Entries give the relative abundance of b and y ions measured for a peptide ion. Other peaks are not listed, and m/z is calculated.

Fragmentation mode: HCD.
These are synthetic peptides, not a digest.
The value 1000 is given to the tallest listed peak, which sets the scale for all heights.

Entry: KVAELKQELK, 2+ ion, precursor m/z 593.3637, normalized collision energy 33
147.113,248 y1
228.171,125 b2
260.197,256 y2
299.208,52 b3
379.742,24 y6^2+
389.239,54 y3
428.250,43 b4
444.263,13 y7^2+
463.769,31 b8^2+
479.782,167 y8^2+
517.298,205 y4
520.311,41 b9^2+
529.316,110 y9^2+
541.334,97 b5
645.393,228 y5
758.477,242 y6
797.488,37 b7
887.520,193 y7
926.531,151 b8
958.557,1000 y8
1039.615,92 b9
1057.625,352 y9

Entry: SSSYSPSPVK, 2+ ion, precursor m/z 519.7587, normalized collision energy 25
147.113,104 y1
175.071,522 b2
246.181,15 y2
262.103,90 b3
264.163,3 y5^2+
307.679,12 y6^2+
343.234,139 y3
389.211,26 y7^2+
425.167,46 b4
430.266,50 y4
432.727,90 y8^2+
476.243,61 y9^2+
512.199,59 b5
527.319,603 y5
609.251,6 b6
614.351,911 y6
696.284,16 b7
777.414,512 y7
864.446,1000 y8
892.405,22 b9
951.478,52 y9

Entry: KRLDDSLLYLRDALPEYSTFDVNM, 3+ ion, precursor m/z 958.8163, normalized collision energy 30
150.058,124 y1
264.101,303 y2
285.203,38 b2
363.170,35 y3
513.314,80 b4
628.341,169 b5
687.399,50 b11^2+
744.912,134 b12^2+
780.431,185 b13^2+
828.457,95 b7
836.973,1000 b14^2+
885.499,112 b15^2+
950.020,438 b16^2+
1031.552,119 b17^2+
1075.068,83 b18^2+
1199.126,60 b20^2+
1256.640,294 b21^2+

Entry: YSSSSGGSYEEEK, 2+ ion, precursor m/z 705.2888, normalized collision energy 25
147.113,86 y1
251.103,812 b2
276.155,140 y2
338.135,87 b3
405.198,116 y3
425.167,81 b4
493.209,76 y9^2+
512.199,69 b5
534.241,102 y4
536.725,51 y10^2+
569.220,33 b6
580.241,294 y11^2+
623.757,125 y12^2+
626.242,18 b7
697.304,156 y5
713.274,22 b8
784.336,137 y6
841.357,327 y7
876.337,12 b9
898.379,912 y8
985.411,745 y9
1005.380,30 b10
1072.443,499 y10
1134.422,34 b11
1159.475,1000 y11
1246.507,332 y12
1263.465,28 b12

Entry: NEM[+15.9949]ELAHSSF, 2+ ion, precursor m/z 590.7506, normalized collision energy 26
166.086,365 y1
244.093,545 b2
253.118,167 y2
340.150,66 y3
391.128,240 b3
421.179,70 b7^2+
464.695,117 b8^2+
469.208,170 y8^2+
477.209,360 y4
508.211,238 b9^2+
520.171,213 b4
533.729,198 y9^2+
548.246,468 y5
633.255,107 b5
661.330,362 y6
704.292,77 b6
790.373,527 y7
841.351,105 b7
928.383,81 b8
937.408,1000 y8
1015.415,131 b9
1066.451,49 y9

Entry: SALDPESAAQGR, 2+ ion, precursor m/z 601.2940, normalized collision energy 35
159.076,369 b2
175.119,77 y1
232.140,52 y2
272.160,149 b3
360.199,37 y3
387.187,124 b4
408.204,455 y8^2+
431.236,104 y4
465.717,23 y9^2+
484.240,10 b5
502.273,110 y5
589.305,329 y6
613.283,10 b6
718.348,141 y7
771.352,10 b8
815.401,1000 y8
930.428,193 y9
1043.512,38 y10

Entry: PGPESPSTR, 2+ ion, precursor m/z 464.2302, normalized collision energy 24
155.081,139 b2
175.119,17 y1
252.134,7 b3
381.177,135 b4
387.193,1000 y7^2+
415.704,188 y8^2+
460.251,201 y4
468.209,42 b5
547.283,281 y5
676.326,71 y6
773.379,242 y7
830.400,386 y8

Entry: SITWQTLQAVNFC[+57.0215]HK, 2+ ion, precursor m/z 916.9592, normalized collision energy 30
147.113,172 y1
201.123,165 b2
284.172,220 y2
302.171,230 b3
444.202,292 y3
705.314,500 y5
804.382,215 y6
816.901,226 y13^2+
875.419,962 y7
1003.478,248 y8
1116.562,726 y9
1217.609,1000 y10
1345.668,232 y11

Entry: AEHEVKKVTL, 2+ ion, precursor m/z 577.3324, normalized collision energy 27
233.150,467 y2
338.146,193 b3
460.313,121 y4
461.261,325 b8^2+
467.188,194 b4
477.293,1000 y8^2+
511.785,576 b9^2+
541.814,134 y9^2+
566.257,163 b5
687.476,150 y6
816.519,235 y7
822.447,175 b7
921.515,366 b8

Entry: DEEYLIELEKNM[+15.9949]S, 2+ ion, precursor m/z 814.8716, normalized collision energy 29
106.050,6 y1
245.077,529 b2
253.085,72 y2
367.128,121 y3
374.119,1000 b3
495.223,315 y4
537.183,513 b4
624.266,226 y5
628.316,4 y10^2+
631.811,4 b10^2+
650.267,328 b5
737.350,219 y6
762.350,26 b12^2+
763.351,87 b6
866.392,356 y7
892.393,64 b7
979.477,290 y8
1005.478,19 b8
1092.561,122 y9
1134.520,11 b9
1255.624,32 y10
1376.658,7 b11

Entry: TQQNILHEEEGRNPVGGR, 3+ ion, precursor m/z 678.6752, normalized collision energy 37
175.119,102 y1
230.114,370 b2
232.140,18 y2
289.162,60 y3
358.172,76 b3
406.728,162 y8^2+
471.249,105 y9^2+
472.215,76 b4
485.283,188 y5
535.771,159 y10^2+
585.299,45 b5
599.326,113 y6
600.292,321 y11^2+
668.821,822 y12^2+
725.363,1000 y13^2+
781.905,293 y14^2+
812.449,53 y8
838.927,575 y15^2+
902.956,730 y16^2+
941.491,18 y9

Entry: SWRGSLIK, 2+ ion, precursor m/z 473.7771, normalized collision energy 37
147.113,479 y1
244.124,2 b4^2+
260.197,89 y2
274.119,57 b2
287.640,21 b5^2+
344.182,5 b6^2+
373.281,5 y3
430.220,86 b3
460.313,4 y4
487.241,24 b4
517.334,18 y5
574.273,315 b5
673.436,19 y6
687.357,1000 b6
800.441,148 b7
859.515,3 y7

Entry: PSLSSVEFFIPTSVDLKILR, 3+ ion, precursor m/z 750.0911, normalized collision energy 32
175.119,41 y1
185.092,87 b2
288.203,18 y2
298.176,52 b3
321.737,18 y5^2+
379.250,12 y6^2+
385.208,71 b4
401.287,27 y3
472.240,17 b5
472.300,39 y8^2+
522.824,44 y9^2+
529.382,33 y4
571.351,505 y10^2+
627.893,50 y11^2+
642.466,93 y5
700.351,182 b7
757.493,93 y6
774.961,16 y13^2+
839.482,15 y14^2+
847.420,182 b8
856.561,50 y7
943.594,136 y8
994.488,98 b9
1044.641,111 y9
1107.572,29 b10
1141.694,1000 y10
1254.778,59 y11
1401.846,20 y12
1548.915,12 y13